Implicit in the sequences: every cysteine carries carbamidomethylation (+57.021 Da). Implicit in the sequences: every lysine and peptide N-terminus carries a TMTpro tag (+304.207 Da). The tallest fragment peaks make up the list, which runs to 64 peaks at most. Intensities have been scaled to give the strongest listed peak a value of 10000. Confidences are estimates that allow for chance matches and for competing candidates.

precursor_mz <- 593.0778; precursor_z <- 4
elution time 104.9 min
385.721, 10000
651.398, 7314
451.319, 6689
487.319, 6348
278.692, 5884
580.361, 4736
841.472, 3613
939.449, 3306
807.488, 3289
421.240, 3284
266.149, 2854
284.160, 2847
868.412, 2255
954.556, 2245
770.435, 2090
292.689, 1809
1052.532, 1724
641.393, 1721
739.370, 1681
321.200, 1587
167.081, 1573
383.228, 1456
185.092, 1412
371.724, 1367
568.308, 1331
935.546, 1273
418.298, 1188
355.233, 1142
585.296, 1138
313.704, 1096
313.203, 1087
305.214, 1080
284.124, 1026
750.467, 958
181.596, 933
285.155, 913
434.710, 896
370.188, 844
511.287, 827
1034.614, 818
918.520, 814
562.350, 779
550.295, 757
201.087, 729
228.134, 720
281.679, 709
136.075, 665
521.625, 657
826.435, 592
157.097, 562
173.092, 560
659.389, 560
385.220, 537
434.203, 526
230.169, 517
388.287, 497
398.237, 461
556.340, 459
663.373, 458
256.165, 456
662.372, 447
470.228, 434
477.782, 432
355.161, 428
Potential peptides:
#1 LS[+79.9663]PGEALPSVVQGVAEK	almost certain
Modified residues: phosphorylation on S2 | Calculated monoisotopic mass: 2368.2900 Da | Share of listed intensity explained: 66% | Bond coverage: 13 of 16 | Residues whose order the peaks leave open: P3-G4, P8-V10
Annotation: y1 = 451.32, y2 = 580.36, y3 = 651.40, y4 = 750.47, y5 = 807.49, y6 = 935.55, y7 = 1034.61, y10^2 = 659.39, b1 = 418.30, b2 = 585.30, b4 = 739.37, b5 = 868.41, b6 = 939.45, b7 = 1052.53, y2-18 = 562.35, y2-18^2 = 281.68, y6-17 = 918.52, b2-98 = 487.32, b4-98 = 641.39, b5-98 = 770.44, b6-98 = 841.47, b7-98 = 954.56, internal GV = 157.10, internal PS-18 = 167.08, internal EA-28 = 173.09, internal PS = 185.09, internal EA = 201.09, internal VQ = 228.13, internal PSV-18 = 266.15, internal PGE = 284.12, internal PSV = 284.16, internal VQG = 285.16, internal PGEA = 355.16, internal PSVV = 383.23, internal PSVVQ = 511.29, internal PSVVQG = 568.31, intact tag = 305.21

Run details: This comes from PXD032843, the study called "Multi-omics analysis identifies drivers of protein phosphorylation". Organism of origin: Mus musculus. The sample: strain: Collaborative Cross strains (mixed in multiplex); material: heart; treatment: fasted 6 hours; extract: Fe-NTA phosphopeptide enrichment; multiplexed samples: male and female mice of 58 Collaborative Cross strains plus pooled reference. The sample was digested using trypsin. Fragmentation used: HCD.